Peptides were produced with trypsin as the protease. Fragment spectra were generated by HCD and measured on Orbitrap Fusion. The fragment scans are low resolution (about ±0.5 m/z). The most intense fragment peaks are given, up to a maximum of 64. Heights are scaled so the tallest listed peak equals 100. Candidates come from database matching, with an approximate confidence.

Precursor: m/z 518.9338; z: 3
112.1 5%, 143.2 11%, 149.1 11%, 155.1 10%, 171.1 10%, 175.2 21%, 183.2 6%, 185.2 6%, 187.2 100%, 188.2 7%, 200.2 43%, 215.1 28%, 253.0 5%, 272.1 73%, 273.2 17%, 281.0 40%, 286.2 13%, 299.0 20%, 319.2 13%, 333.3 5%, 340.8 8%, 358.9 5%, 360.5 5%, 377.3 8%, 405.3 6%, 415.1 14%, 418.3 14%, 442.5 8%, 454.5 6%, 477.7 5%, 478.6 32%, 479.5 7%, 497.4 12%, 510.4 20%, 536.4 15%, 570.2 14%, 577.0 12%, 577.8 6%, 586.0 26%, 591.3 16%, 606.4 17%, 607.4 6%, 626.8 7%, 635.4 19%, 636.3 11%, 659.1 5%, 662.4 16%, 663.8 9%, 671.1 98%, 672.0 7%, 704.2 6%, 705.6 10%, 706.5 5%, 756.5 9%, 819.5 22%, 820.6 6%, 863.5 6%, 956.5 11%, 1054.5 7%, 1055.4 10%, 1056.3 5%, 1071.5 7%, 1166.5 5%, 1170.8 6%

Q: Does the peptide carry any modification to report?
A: None.

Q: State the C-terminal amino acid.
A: Arginine, R.

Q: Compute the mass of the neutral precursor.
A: Neutral mass = 3 × (m/z − 1.00728) = 1553.780 Da.

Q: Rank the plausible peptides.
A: TLAVVDHNVQTSDR (99%)

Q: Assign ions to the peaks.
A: 175.2 -> y1; 187.2 -> a2; 215.1 -> b2; 286.2 -> b3; 377.3 -> y3; 478.6 -> y8^2; 536.4 -> y9^2; 577.0 -> y10-H2O^2; 586.0 -> y10^2; 606.4 -> y5; 607.4 -> y5+i; 635.4 -> y11^2; 671.1 -> y12^2; 819.5 -> y7; 820.6 -> y7+i; 956.5 -> y8; 1054.5 -> y9-NH3; 1071.5 -> y9

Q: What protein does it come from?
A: 3-isopropylmalate dehydratase large subunit (leuC, B7KRK4), residues 59 to 72.